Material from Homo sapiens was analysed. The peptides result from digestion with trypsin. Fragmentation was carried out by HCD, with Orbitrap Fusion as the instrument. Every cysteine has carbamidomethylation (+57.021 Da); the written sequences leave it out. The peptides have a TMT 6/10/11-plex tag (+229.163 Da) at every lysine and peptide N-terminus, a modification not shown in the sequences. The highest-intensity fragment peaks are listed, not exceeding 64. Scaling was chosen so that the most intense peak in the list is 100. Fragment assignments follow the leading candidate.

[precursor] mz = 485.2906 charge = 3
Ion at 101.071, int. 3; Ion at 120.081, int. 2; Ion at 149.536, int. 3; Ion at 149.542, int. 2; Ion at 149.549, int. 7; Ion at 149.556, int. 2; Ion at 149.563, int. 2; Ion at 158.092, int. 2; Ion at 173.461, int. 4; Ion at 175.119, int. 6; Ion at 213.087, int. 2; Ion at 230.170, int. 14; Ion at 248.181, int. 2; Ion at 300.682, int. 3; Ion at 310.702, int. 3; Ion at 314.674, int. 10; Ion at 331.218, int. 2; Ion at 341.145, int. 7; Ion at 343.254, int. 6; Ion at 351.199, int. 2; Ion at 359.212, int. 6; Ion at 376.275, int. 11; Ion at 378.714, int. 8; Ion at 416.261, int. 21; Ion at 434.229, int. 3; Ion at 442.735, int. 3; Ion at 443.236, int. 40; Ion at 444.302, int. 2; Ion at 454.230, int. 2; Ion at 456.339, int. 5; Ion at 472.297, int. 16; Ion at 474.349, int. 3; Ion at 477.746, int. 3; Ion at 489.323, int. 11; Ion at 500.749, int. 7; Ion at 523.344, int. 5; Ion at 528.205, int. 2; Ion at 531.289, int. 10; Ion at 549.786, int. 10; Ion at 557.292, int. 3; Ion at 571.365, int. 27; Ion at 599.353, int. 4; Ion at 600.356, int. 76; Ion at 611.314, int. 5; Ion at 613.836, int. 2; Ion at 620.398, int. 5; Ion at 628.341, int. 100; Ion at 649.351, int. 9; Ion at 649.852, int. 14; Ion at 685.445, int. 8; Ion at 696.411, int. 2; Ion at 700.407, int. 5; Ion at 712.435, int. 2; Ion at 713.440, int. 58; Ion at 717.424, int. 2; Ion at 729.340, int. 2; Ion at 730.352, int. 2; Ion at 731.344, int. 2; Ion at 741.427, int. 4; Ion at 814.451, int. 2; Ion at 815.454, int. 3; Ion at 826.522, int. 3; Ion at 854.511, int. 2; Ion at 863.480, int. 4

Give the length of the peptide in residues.
Residue count: 10.

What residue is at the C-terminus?
Arginine (R).

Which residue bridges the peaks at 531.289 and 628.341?
Gap of 97.052 observed, consistent with residue mass 97.053 for proline (P).

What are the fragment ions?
{"y1 +R": 175.119, "y3 +QL": 416.261, "y4 +D": 531.289, "y5 +P": 628.341, "y5^2": 314.674, "y6 +I": 741.427, "y7 +L": 854.511, "b1 +E": 359.212, "b2 +L": 472.297, "b3 +Q": 600.356, "b4 +L": 713.440, "b5 +I": 826.522, "y1-NH3": 158.092, "y5-NH3": 611.314, "b4-NH3": 696.411, "a1": 331.218, "a2": 444.302, "a4": 685.445, "int PD": 213.087, "int PDQ": 341.145, "int IPDQ": 454.230, "Imm-Q": 101.071, "cleaved tag": 230.170}

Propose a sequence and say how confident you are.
{"ELQLIPDQLR": "99%"}

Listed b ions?
b1, b2, b3, b4 and b5.

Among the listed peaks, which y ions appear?
y1, y3, y4, y5, y6 and y7.